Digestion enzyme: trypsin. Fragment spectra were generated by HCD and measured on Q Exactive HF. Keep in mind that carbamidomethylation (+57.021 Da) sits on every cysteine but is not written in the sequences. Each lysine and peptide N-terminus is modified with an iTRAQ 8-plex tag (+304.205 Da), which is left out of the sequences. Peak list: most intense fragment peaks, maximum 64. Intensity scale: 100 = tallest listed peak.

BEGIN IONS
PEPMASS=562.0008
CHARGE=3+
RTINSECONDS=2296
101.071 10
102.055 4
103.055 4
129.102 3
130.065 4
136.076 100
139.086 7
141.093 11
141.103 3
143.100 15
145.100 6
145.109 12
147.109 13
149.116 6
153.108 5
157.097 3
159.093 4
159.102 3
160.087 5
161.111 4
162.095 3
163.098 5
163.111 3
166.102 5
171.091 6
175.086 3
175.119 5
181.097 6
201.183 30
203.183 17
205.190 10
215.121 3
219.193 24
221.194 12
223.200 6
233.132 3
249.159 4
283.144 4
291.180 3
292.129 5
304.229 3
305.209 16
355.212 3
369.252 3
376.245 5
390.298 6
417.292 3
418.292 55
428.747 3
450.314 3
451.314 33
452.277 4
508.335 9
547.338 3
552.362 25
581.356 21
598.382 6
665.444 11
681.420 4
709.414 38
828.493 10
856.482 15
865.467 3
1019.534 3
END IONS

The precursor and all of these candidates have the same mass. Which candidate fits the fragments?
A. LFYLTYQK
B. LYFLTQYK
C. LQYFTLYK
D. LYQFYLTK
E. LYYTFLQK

Final answer: D, LYQFYLTK. Matched b and y ions stand at 2 for A, 3 for B, 4 for C, 8 for D and 3 for E.

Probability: 0.99
Fragment annotation: 451.314 is y1; 552.362 is y2; 665.444 is y3; 418.292 is b1; 581.356 is b2; 709.414 is b3; 856.482 is b4; 1019.534 is b5; 390.298 is a1; 681.420 is a3; 292.129 is internal YQ; 101.071 is Q immonium; 136.076 is Y immonium; 305.209 is whole tag